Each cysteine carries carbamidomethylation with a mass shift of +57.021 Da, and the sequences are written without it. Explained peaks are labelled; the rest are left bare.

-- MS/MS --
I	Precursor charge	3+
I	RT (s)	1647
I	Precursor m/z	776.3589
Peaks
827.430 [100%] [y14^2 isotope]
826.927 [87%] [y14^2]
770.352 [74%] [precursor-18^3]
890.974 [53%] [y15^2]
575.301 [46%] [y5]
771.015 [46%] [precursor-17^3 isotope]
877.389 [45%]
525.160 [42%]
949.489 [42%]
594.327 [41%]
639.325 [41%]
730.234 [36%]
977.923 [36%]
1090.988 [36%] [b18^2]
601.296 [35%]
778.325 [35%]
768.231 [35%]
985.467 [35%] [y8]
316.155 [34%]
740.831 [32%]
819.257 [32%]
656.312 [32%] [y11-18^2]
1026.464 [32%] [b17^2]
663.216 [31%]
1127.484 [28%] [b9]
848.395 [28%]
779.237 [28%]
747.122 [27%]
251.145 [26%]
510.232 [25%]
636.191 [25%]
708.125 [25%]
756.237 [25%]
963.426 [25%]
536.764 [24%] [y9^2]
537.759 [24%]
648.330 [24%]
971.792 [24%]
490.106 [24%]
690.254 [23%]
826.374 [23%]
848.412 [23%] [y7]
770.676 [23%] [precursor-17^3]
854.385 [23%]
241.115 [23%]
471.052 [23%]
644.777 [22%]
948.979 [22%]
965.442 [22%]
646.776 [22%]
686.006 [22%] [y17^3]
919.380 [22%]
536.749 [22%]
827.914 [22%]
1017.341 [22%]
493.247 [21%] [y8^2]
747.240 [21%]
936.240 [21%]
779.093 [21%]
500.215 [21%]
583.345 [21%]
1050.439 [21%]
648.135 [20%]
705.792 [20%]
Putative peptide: [-18.0106]-ECCDKPLLEKSHCIAEVEK
ID confidence: likely
Other candidates: n/a

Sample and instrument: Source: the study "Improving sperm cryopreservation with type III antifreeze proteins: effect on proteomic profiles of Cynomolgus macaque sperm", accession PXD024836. Sample details: organism: Macaca fascicularis; material: sperm. Digestion enzyme: trypsin. Acquired on timsTOF Pro.